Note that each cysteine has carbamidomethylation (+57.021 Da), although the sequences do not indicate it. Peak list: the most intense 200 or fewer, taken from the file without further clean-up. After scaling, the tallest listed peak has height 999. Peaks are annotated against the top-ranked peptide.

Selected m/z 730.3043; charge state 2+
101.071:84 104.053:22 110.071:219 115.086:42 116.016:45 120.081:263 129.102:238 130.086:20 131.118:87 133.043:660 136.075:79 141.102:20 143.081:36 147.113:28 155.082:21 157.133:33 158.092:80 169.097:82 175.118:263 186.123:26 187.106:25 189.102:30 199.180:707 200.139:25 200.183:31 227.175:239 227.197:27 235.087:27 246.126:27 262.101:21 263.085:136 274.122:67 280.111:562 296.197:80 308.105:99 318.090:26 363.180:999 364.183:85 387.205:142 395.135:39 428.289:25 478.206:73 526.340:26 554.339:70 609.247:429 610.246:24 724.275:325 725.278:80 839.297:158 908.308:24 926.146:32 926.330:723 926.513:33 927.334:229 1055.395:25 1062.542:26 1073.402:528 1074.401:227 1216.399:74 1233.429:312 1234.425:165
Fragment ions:
m/z 175.12: y1 +R
m/z 363.18: y3 +GM
m/z 478.21: y4 +D
m/z 609.25: y5 +M
m/z 724.28: y6 +D
m/z 839.30: y7 +D
m/z 926.33: y8 +S
m/z 1073.40: y9 +F
m/z 1233.43: y10 +C
m/z 227.18: b2 +LL
m/z 387.21: b3 +C
m/z 158.09: y1-17
m/z 1055.40: y9-18
m/z 1216.40: y10-17
m/z 199.18: a2
m/z 246.13: internal-LC-28
m/z 274.12: internal-LC
m/z 280.11: internal-CF-28
m/z 308.11: internal-CF
m/z 318.09: internal-SDD
m/z 395.14: internal-CFS
m/z 104.05: imm. M
m/z 120.08: imm. F
m/z 133.04: imm. C(cam)
m/z 200.18: a2 isotope
m/z 364.18: y3 isotope
m/z 610.25: y5 isotope
m/z 725.28: y6 isotope
m/z 927.33: y8 isotope
m/z 1074.40: y9 isotope
m/z 1234.43: y10 isotope
Hits:
1) LLCFSDDMDGMR (prob. 99%)
Formula: C59H94N16O21S3
Theoretical neutral mass: 1458.5942 Da
Precursor mass error: -0.1 ppm
Matched intensity: 82%
Bonds covered: 9 of 11
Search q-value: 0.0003
Protein: Lysine--tRNA ligase (lysS, A0A1I7MXR0)
Protein positions: 85-96

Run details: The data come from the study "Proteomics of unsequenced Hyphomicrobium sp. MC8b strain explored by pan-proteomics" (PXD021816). The sample was prepared from Hyphomicrobium sp. MC8b. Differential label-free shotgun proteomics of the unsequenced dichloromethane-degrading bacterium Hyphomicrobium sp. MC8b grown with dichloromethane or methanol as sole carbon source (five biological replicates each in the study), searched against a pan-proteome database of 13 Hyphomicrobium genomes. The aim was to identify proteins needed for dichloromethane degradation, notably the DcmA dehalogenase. Sample details: strain: MC8b; material: cells; medium: mineral minimal medium; time: exponential phase; genome: PRJEB40967. Cleaved with trypsin. The experiment used Q Exactive HF as its mass spectrometer.